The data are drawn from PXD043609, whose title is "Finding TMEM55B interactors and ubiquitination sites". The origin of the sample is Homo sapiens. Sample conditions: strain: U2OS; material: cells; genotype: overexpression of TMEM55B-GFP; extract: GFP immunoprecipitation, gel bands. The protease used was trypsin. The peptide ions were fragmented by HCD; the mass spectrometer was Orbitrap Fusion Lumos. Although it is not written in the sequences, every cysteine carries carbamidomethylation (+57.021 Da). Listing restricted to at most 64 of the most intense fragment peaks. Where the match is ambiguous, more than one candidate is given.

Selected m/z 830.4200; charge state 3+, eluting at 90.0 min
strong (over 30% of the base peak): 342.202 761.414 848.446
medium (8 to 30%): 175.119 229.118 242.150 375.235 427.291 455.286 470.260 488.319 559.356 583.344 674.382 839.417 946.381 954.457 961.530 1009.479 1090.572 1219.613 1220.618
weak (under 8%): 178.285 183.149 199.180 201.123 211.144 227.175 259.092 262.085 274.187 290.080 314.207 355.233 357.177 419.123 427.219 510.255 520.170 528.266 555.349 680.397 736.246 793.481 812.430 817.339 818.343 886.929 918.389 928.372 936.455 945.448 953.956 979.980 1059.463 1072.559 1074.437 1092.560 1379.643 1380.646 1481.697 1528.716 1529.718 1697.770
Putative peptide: LDIIQPLSETCEEISSDALTVR
Confidence: firm
PTMs: only the fixed ones | Formula: C105H177N27O40S | Precursor mass error: +0.6 ppm | Share of listed intensity explained: 79% | Backbone bonds with an ion: 18 of 21 | Taxon: Homo sapiens | Neutral mass: 2488.238 Da | Order not shown by the fragments: L1-D2, S8-T10
Fragment ions:
y1: 175.119
internal-PL-CO: 183.149
internal-II-CO: 199.180
a2: 201.123
internal-PL: 211.144
internal-II: 227.175
b2: 229.118
internal-IQ: 242.150
internal-EE: 259.092
internal-TC: 262.085
y2: 274.187
internal-CE: 290.080
a3: 314.207
b3: 342.202
internal-IIQ: 355.233
y3: 375.235
internal-CEE: 419.123
internal-PLSE: 427.219
a4: 427.291
b4: 455.286
internal-DIIQ: 470.260
y4: 488.319
internal-ETCE: 520.170
internal-PLSET: 528.266
a5: 555.349
y5: 559.356
b5: 583.344
y6: 674.382
b6: 680.397
y7: 761.414
b7: 793.481
y8: 848.446
y17-NH3(2+): 945.448
y17(2+): 953.956
y9: 961.530
y18-NH3(2+): 1009.479
y10-H2O: 1072.559
y10: 1090.572
y11: 1219.613
y11+i: 1220.618
y12: 1379.643
b13: 1528.716
b13+i: 1529.718